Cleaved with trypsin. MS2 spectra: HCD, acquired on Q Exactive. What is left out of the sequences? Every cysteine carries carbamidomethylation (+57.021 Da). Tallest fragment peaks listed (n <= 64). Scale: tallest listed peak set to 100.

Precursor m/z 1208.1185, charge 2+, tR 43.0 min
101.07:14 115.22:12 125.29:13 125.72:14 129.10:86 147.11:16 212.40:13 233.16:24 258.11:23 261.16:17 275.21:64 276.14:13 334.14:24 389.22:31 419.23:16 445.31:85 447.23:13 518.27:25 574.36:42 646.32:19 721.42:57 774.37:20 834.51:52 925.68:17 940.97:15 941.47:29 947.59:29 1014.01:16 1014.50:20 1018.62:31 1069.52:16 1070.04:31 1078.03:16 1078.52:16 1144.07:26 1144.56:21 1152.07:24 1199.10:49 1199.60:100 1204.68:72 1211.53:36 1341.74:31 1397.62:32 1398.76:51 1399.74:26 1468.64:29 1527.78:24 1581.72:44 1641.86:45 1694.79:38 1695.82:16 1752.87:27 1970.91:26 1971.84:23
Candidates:
1) LFQEQQNEGHGEALLFEGIKK - 99%
Mods: none
Elemental formula: C108H167N29O34
Calculated monoisotopic mass: 2414.2230 Da
Backbone bonds with an ion: 16 of 20
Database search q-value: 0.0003
Protein: Protein-arginine deiminase type-4 (PADI4, Q9UM07)
Position in protein: 500-520
Measured neutral mass: 2414.222 Da
Order not fixed by the main ion series: L1-F2, N7-E8, G11-E12, G18-I19
Ion assignments: {"Q immonium": 101.07, "y1-H2O": 129.10, "y1": 147.11, "a2": 233.16, "internal-QE": 258.11, "b2": 261.16, "y2": 275.21, "internal-FQ": 276.14, "internal-FEG": 334.14, "b3": 389.22, "y4": 445.31, "b4": 518.27, "y5": 574.36, "b5": 646.32, "y6": 721.42, "b6": 774.37, "y7": 834.51, "y17-NH3(2+)": 940.97, "y17-NH3(2+) iso1": 941.47, "y8": 947.59, "y18(2+)": 1014.01, "y9": 1018.62, "y19-NH3(2+)": 1069.52, "y19(2+)": 1078.03, "prec-H2O(2+)": 1199.10, "prec-NH3(2+)": 1199.60, "y11": 1204.68, "b10": 1211.53, "y12": 1341.74, "b12": 1397.62, "y13": 1398.76, "b13": 1468.64, "b14": 1581.72, "y15": 1641.86, "b15": 1694.79, "y16-NH3": 1752.87, "b17": 1970.91}